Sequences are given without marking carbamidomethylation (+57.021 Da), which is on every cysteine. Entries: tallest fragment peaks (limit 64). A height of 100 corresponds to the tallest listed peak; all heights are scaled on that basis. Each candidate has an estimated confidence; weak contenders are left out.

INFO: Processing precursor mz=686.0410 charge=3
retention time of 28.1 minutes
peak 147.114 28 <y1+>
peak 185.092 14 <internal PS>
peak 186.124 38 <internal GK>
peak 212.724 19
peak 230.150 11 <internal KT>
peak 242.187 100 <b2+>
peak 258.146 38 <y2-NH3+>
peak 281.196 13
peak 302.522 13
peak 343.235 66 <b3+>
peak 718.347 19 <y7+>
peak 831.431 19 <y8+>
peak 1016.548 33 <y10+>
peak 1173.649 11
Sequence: IKTPSVEEGVGKLSGGNQQK
Match probability: 90%
Precursor mass error: +2.5 ppm; Intensity explained: 87%; Bonds covered: 6 of 19; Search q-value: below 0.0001; Neutral mass: 2055.101 Da

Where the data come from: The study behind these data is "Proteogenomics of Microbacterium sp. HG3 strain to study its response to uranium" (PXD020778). This one is from Microbacterium sp. Recorded for this sample: strain: HG3. For digestion, trypsin was used. These spectra were measured on Q Exactive HF.